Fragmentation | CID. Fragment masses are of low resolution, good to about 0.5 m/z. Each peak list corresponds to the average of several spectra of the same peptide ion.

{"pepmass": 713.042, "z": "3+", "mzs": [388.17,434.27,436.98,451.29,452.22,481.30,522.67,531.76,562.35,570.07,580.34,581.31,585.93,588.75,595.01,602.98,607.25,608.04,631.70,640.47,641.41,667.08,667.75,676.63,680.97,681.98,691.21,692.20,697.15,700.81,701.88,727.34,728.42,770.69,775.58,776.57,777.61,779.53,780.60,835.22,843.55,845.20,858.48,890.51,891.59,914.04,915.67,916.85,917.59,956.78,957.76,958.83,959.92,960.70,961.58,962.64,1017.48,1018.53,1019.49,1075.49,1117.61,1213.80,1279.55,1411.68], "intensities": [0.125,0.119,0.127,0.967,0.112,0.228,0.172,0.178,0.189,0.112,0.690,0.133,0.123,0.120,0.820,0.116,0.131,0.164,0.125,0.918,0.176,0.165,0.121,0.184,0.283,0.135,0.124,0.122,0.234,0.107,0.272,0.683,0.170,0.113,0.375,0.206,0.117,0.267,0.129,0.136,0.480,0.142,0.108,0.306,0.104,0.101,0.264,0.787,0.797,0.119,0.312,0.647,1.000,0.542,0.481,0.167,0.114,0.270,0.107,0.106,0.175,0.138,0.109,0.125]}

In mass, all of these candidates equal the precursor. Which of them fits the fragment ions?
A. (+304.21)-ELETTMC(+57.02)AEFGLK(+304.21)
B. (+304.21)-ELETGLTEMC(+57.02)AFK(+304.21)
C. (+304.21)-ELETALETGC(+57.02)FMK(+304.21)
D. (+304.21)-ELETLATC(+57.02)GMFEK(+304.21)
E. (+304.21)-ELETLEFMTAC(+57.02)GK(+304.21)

D
Looking at matched b and y ions, we get 5 for A, 6 for B, 7 for C, 14 for D and 7 for E.

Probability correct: 0.99
Ion assignments:
434.27  b(1)
451.29  y(1)
452.22  y(1) isotope
481.30  b(6)(2+)
531.76  b(7)(2+)
562.35  y(2)-H2O
580.34  y(2)
581.31  y(2) isotope
588.75  y(7)(2+)
602.98  b(8)-H2O(2+)
640.47  b(9)(2+)
680.97  y(9)(2+)
727.34  y(3)
728.42  y(3) isotope
779.53  b(11)(2+)
858.48  y(4)
890.51  b(5)
891.59  b(5) isotope
1075.49  y(6)
1279.55  b(9)